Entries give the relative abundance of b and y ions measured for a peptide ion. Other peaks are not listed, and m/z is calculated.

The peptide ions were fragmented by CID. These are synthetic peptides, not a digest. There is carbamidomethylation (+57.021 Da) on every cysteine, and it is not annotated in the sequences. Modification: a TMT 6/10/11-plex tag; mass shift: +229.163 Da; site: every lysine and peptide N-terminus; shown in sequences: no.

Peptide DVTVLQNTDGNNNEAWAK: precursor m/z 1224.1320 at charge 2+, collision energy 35
```text
    {"mz": 345.197, "i": 8} "b1"
    {"mz": 376.276, "i": 24} "y1"
    {"mz": 444.266, "i": 26} "b2"
    {"mz": 447.313, "i": 37} "y2"
    {"mz": 545.313, "i": 53} "b3"
    {"mz": 616.815, "i": 14} "y9^2+"
    {"mz": 633.392, "i": 41} "y3"
    {"mz": 644.382, "i": 71} "b4"
    {"mz": 704.429, "i": 40} "y4"
    {"mz": 757.466, "i": 74} "b5"
    {"mz": 833.472, "i": 11} "y5"
    {"mz": 885.524, "i": 77} "b6"
    {"mz": 902.445, "i": 4} "y14^2+"
    {"mz": 947.515, "i": 19} "y6"
    {"mz": 951.979, "i": 2} "y15^2+"
    {"mz": 999.567, "i": 34} "b7"
    {"mz": 1052.037, "i": 2} "y17^2+"
    {"mz": 1061.558, "i": 25} "y7"
    {"mz": 1100.615, "i": 21} "b8"
    {"mz": 1175.601, "i": 12} "y8"
    {"mz": 1232.622, "i": 100} "y9"
    {"mz": 1272.663, "i": 6} "b10"
    {"mz": 1347.649, "i": 24} "y10"
    {"mz": 1386.706, "i": 14} "b11"
    {"mz": 1448.697, "i": 34} "y11"
    {"mz": 1500.749, "i": 12} "b12"
    {"mz": 1562.740, "i": 54} "y12"
    {"mz": 1614.792, "i": 6} "b13"
    {"mz": 1690.798, "i": 24} "y13"
    {"mz": 1743.835, "i": 16} "b14"
    {"mz": 1803.882, "i": 33} "y14"
    {"mz": 1814.872, "i": 14} "b15"
    {"mz": 1902.951, "i": 9} "y15"
```

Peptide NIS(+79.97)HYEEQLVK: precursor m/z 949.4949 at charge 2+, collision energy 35
```text
    {"mz": 344.213, "i": 29} "b1"
    {"mz": 376.276, "i": 86} "y1"
    {"mz": 457.297, "i": 53} "b2"
    {"mz": 475.344, "i": 34} "y2"
    {"mz": 487.790, "i": 1} "y6^2+"
    {"mz": 527.234, "i": 19} "b6^2+"
    {"mz": 588.428, "i": 24} "y3"
    {"mz": 624.296, "i": 1} "b3"
    {"mz": 637.851, "i": 4} "y8^2+"
    {"mz": 655.784, "i": 5} "b8^2+"
    {"mz": 712.326, "i": 7} "b9^2+"
    {"mz": 716.487, "i": 41} "y4"
    {"mz": 721.350, "i": 5} "y9^2+"
    {"mz": 761.354, "i": 56} "b4"
    {"mz": 777.892, "i": 31} "y10^2+"
    {"mz": 845.529, "i": 44} "y5"
    {"mz": 924.418, "i": 14} "b5"
    {"mz": 974.572, "i": 39} "y6"
    {"mz": 1053.460, "i": 20} "b6"
    {"mz": 1137.635, "i": 50} "y7"
    {"mz": 1182.503, "i": 21} "b7"
    {"mz": 1274.694, "i": 100} "y8"
    {"mz": 1310.562, "i": 15} "b8"
    {"mz": 1423.646, "i": 15} "b9"
    {"mz": 1441.693, "i": 22} "y9"
    {"mz": 1522.714, "i": 46} "b10"
    {"mz": 1554.777, "i": 7} "y10"
```

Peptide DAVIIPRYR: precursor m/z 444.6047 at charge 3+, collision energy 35
```text
    {"mz": 175.119, "i": 11} "y1"
    {"mz": 247.645, "i": 1} "y3^2+"
    {"mz": 296.172, "i": 29} "y4^2+"
    {"mz": 338.182, "i": 7} "y2"
    {"mz": 345.197, "i": 24} "b1"
    {"mz": 352.714, "i": 14} "y5^2+"
    {"mz": 409.256, "i": 21} "y6^2+"
    {"mz": 416.234, "i": 18} "b2"
    {"mz": 458.790, "i": 3} "y7^2+"
    {"mz": 494.283, "i": 78} "y3"
    {"mz": 497.816, "i": 19} "b7^2+"
    {"mz": 515.303, "i": 68} "b3"
    {"mz": 579.348, "i": 16} "b8^2+"
    {"mz": 591.336, "i": 60} "y4"
    {"mz": 628.387, "i": 100} "b4"
    {"mz": 704.420, "i": 7} "y5"
    {"mz": 741.471, "i": 13} "b5"
    {"mz": 817.504, "i": 3} "y6"
```

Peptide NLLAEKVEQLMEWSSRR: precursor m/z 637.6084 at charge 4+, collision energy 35
```text
    {"mz": 344.213, "i": 12} "b1"
    {"mz": 346.185, "i": 53} "y5^2+"
    {"mz": 410.707, "i": 6} "y6^2+"
    {"mz": 457.297, "i": 29} "b2"
    {"mz": 476.227, "i": 6} "y7^2+"
    {"mz": 505.284, "i": 12} "y4"
    {"mz": 564.363, "i": 53} "b6^2+"
    {"mz": 570.381, "i": 24} "b3"
    {"mz": 596.798, "i": 24} "y9^2+"
    {"mz": 613.897, "i": 65} "b7^2+"
    {"mz": 641.418, "i": 12} "b4"
    {"mz": 661.320, "i": 6} "y10^2+"
    {"mz": 678.419, "i": 47} "b8^2+"
    {"mz": 691.363, "i": 12} "y5"
    {"mz": 697.712, "i": 12} "y15^3+"
    {"mz": 710.854, "i": 12} "y11^2+"
    {"mz": 735.407, "i": 12} "y16^3+"
    {"mz": 770.461, "i": 12} "b5"
    {"mz": 791.772, "i": 100} "b16^3+"
    {"mz": 820.406, "i": 12} "y6"
    {"mz": 864.510, "i": 12} "b11^2+"
    {"mz": 929.031, "i": 82} "b12^2+"
    {"mz": 1109.103, "i": 6} "b15^2+"
```

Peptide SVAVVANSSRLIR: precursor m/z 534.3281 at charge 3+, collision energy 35
```text
    {"mz": 175.119, "i": 13} "y1"
    {"mz": 288.203, "i": 3} "y2"
    {"mz": 317.202, "i": 4} "b1"
    {"mz": 322.714, "i": 2} "y5^2+"
    {"mz": 366.230, "i": 8} "y6^2+"
    {"mz": 401.287, "i": 5} "y3"
    {"mz": 416.271, "i": 5} "b2"
    {"mz": 423.251, "i": 3} "y7^2+"
    {"mz": 458.770, "i": 5} "y8^2+"
    {"mz": 487.308, "i": 29} "b3"
    {"mz": 508.304, "i": 5} "y9^2+"
    {"mz": 557.388, "i": 4} "y4"
    {"mz": 557.838, "i": 5} "y10^2+"
    {"mz": 586.376, "i": 55} "b4"
    {"mz": 593.357, "i": 7} "y11^2+"
    {"mz": 600.849, "i": 22} "b10^2+"
    {"mz": 642.891, "i": 18} "y12^2+"
    {"mz": 644.420, "i": 4} "y5"
    {"mz": 657.391, "i": 39} "b11^2+"
    {"mz": 685.445, "i": 23} "b5"
    {"mz": 713.933, "i": 100} "b12^2+"
    {"mz": 731.452, "i": 2} "y6"
    {"mz": 756.482, "i": 9} "b6"
    {"mz": 845.495, "i": 2} "y7"
    {"mz": 870.525, "i": 1} "b7"
    {"mz": 916.532, "i": 1} "y8"
```

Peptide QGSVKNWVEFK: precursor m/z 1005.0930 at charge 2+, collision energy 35
```text
    {"mz": 358.229, "i": 23} "b1"
    {"mz": 376.276, "i": 58} "y1"
    {"mz": 415.250, "i": 9} "b2"
    {"mz": 502.282, "i": 17} "b3"
    {"mz": 523.344, "i": 100} "y2"
    {"mz": 536.829, "i": 6} "b6^2+"
    {"mz": 601.351, "i": 28} "b4"
    {"mz": 629.869, "i": 46} "b7^2+"
    {"mz": 652.387, "i": 88} "y3"
    {"mz": 704.921, "i": 20} "y7^2+"
    {"mz": 743.925, "i": 64} "b9^2+"
    {"mz": 751.455, "i": 44} "y4"
    {"mz": 754.456, "i": 7} "y8^2+"
    {"mz": 797.971, "i": 4} "y9^2+"
    {"mz": 817.459, "i": 22} "b10^2+"
    {"mz": 826.482, "i": 4} "y10^2+"
    {"mz": 937.534, "i": 41} "y5"
    {"mz": 958.609, "i": 99} "b5"
    {"mz": 1051.577, "i": 42} "y6"
    {"mz": 1072.651, "i": 12} "b6"
    {"mz": 1258.731, "i": 31} "b7"
    {"mz": 1357.799, "i": 44} "b8"
    {"mz": 1408.835, "i": 6} "y7"
    {"mz": 1486.842, "i": 56} "b9"
    {"mz": 1507.904, "i": 10} "y8"
    {"mz": 1594.936, "i": 5} "y9"
    {"mz": 1633.910, "i": 21} "b10"
    {"mz": 1651.957, "i": 14} "y10"
```

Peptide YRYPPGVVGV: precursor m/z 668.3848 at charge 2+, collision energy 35
```text
    {"mz": 274.176, "i": 3} "y3"
    {"mz": 373.245, "i": 2} "y4"
    {"mz": 393.234, "i": 3} "b1"
    {"mz": 453.755, "i": 5} "b5^2+"
    {"mz": 482.266, "i": 13} "b6^2+"
    {"mz": 527.319, "i": 3} "y6"
    {"mz": 531.800, "i": 43} "b7^2+"
    {"mz": 549.335, "i": 12} "b2"
    {"mz": 581.335, "i": 100} "b8^2+"
    {"mz": 609.845, "i": 75} "b9^2+"
    {"mz": 624.372, "i": 26} "y7"
    {"mz": 712.398, "i": 11} "b3"
    {"mz": 787.435, "i": 3} "y8"
    {"mz": 809.451, "i": 2} "b4"
    {"mz": 943.536, "i": 4} "y9"
    {"mz": 963.525, "i": 5} "b6"
    {"mz": 1062.593, "i": 29} "b7"
    {"mz": 1161.662, "i": 5} "b8"
    {"mz": 1218.683, "i": 2} "b9"
```

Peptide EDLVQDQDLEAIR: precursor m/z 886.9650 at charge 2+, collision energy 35
```text
    {"mz": 288.203, "i": 1} "y2"
    {"mz": 359.240, "i": 35} "y3"
    {"mz": 474.240, "i": 75} "b2"
    {"mz": 488.283, "i": 5} "y4"
    {"mz": 544.273, "i": 5} "y9^2+"
    {"mz": 587.324, "i": 40} "b3"
    {"mz": 601.367, "i": 90} "y5"
    {"mz": 686.392, "i": 38} "b4"
    {"mz": 707.862, "i": 2} "y12^2+"
    {"mz": 716.394, "i": 10} "y6"
    {"mz": 814.451, "i": 27} "b5"
    {"mz": 844.452, "i": 77} "y7"
    {"mz": 929.478, "i": 100} "b6"
    {"mz": 959.479, "i": 16} "y8"
    {"mz": 1057.536, "i": 7} "b7"
    {"mz": 1087.538, "i": 21} "y9"
    {"mz": 1172.563, "i": 64} "b8"
    {"mz": 1186.606, "i": 20} "y10"
    {"mz": 1285.647, "i": 9} "b9"
    {"mz": 1299.690, "i": 55} "y11"
    {"mz": 1414.717, "i": 33} "y12"
    {"mz": 1485.727, "i": 10} "b11"
    {"mz": 1598.811, "i": 18} "b12"
```

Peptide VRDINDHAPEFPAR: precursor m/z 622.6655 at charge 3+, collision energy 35
```text
    {"mz": 300.687, "i": 5} "b3^2+"
    {"mz": 358.690, "i": 2} "y6^2+"
    {"mz": 414.250, "i": 3} "b5^2+"
    {"mz": 462.738, "i": 3} "y8^2+"
    {"mz": 471.764, "i": 100} "b6^2+"
    {"mz": 490.277, "i": 13} "y4"
    {"mz": 540.293, "i": 19} "b7^2+"
    {"mz": 575.812, "i": 26} "b8^2+"
    {"mz": 600.367, "i": 9} "b3"
    {"mz": 688.860, "i": 13} "b10^2+"
    {"mz": 716.373, "i": 28} "y6"
    {"mz": 762.394, "i": 4} "b11^2+"
    {"mz": 787.410, "i": 6} "y7"
    {"mz": 810.920, "i": 1} "b12^2+"
    {"mz": 846.439, "i": 7} "b13^2+"
    {"mz": 924.469, "i": 28} "y8"
    {"mz": 942.521, "i": 4} "b6"
```

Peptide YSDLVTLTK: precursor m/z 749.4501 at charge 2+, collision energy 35
```text
    {"mz": 376.276, "i": 14} "y1"
    {"mz": 393.234, "i": 9} "b1"
    {"mz": 452.307, "i": 2} "y6^2+"
    {"mz": 477.323, "i": 21} "y2"
    {"mz": 480.266, "i": 3} "b2"
    {"mz": 590.407, "i": 15} "y3"
    {"mz": 595.292, "i": 100} "b3"
    {"mz": 691.455, "i": 43} "y4"
    {"mz": 708.377, "i": 26} "b4"
    {"mz": 790.524, "i": 22} "y5"
    {"mz": 807.445, "i": 34} "b5"
    {"mz": 903.608, "i": 81} "y6"
    {"mz": 908.493, "i": 12} "b6"
    {"mz": 1018.635, "i": 9} "y7"
    {"mz": 1021.577, "i": 10} "b7"
    {"mz": 1105.667, "i": 18} "y8"
    {"mz": 1122.624, "i": 5} "b8"
```

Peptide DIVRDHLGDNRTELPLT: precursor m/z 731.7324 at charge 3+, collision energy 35
```text
    {"mz": 330.202, "i": 4} "y3"
    {"mz": 345.197, "i": 12} "b1"
    {"mz": 357.229, "i": 7} "b4^2+"
    {"mz": 414.742, "i": 53} "b5^2+"
    {"mz": 443.286, "i": 2} "y4"
    {"mz": 458.281, "i": 6} "b2"
    {"mz": 483.272, "i": 7} "b6^2+"
    {"mz": 529.777, "i": 4} "y9^2+"
    {"mz": 539.814, "i": 8} "b7^2+"
    {"mz": 557.350, "i": 6} "b3"
    {"mz": 558.288, "i": 5} "y10^2+"
    {"mz": 568.325, "i": 5} "b8^2+"
    {"mz": 572.329, "i": 2} "y5"
    {"mz": 614.830, "i": 11} "y11^2+"
    {"mz": 625.838, "i": 100} "b9^2+"
    {"mz": 673.377, "i": 4} "y6"
    {"mz": 682.860, "i": 48} "b10^2+"
    {"mz": 713.451, "i": 5} "b4"
    {"mz": 740.873, "i": 2} "y13^2+"
    {"mz": 760.910, "i": 6} "b11^2+"
    {"mz": 811.434, "i": 10} "b12^2+"
    {"mz": 818.924, "i": 1} "y14^2+"
    {"mz": 828.478, "i": 8} "b5"
    {"mz": 829.478, "i": 5} "y7"
    {"mz": 868.458, "i": 5} "y15^2+"
    {"mz": 875.955, "i": 11} "b13^2+"
    {"mz": 925.000, "i": 28} "y16^2+"
    {"mz": 932.497, "i": 8} "b14^2+"
    {"mz": 943.521, "i": 66} "y8"
    {"mz": 965.537, "i": 3} "b6"
    {"mz": 981.024, "i": 2} "b15^2+"
    {"mz": 1037.566, "i": 10} "b16^2+"
    {"mz": 1058.548, "i": 1} "y9"
    {"mz": 1115.569, "i": 6} "y10"
    {"mz": 1228.653, "i": 3} "y11"
    {"mz": 1250.669, "i": 3} "b9"
    {"mz": 1365.712, "i": 16} "y12"
```